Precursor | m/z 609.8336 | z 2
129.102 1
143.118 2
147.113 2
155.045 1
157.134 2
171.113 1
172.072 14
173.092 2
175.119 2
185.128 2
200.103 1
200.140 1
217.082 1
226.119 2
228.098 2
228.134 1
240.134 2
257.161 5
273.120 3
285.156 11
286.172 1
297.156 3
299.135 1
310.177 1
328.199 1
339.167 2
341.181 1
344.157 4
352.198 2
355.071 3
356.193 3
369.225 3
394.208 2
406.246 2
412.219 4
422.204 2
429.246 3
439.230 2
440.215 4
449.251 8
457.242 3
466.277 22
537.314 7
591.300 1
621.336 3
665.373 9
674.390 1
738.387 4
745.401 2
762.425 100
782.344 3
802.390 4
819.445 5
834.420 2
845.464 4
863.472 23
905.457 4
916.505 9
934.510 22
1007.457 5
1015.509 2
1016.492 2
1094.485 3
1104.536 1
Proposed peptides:
- GNIATPGAAPPPR (0.99)
Modifications: none
Molecular formula: C53H87N17O16
Error: +0.8 ppm
Bond coverage: 9 of 12
Fragment annotation: y8 762.425; y9 863.472; y4 466.277; y10 934.510; b2 172.072; b3 285.156; y10-H2O 916.505; y7 665.373; y4-NH3 449.251; y5 537.314; a3 257.161; b5-NH3 440.215; y9-H2O 845.464; b5 457.242; b4 356.193; int(PGAA) 297.156; a5 429.246; y3 369.225; int(AT) 173.092; y8-NH3 745.401; int(PGA) 226.119; int(IA) 185.128; y3-NH3 352.198; int(PGAAP) 394.208; b4-NH3 339.167; int(AAP) 240.134; y1 175.119; b5-H2O 439.230; int(IA-CO) 157.134; b2-NH3 155.045; int(GAA) 200.103; int(NI) 228.134; int(NI-CO) 200.140; a4 328.199

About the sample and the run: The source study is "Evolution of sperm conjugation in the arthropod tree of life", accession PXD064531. Sample conditions: organism: Cuerna striata; material: spermatostyles (pooled from several males); extract: SDS-PAGE gel slice, in-gel tryptic digest; fraction: gel slice 4. Digestion protease: trypsin. The data come from Orbitrap Fusion Lumos.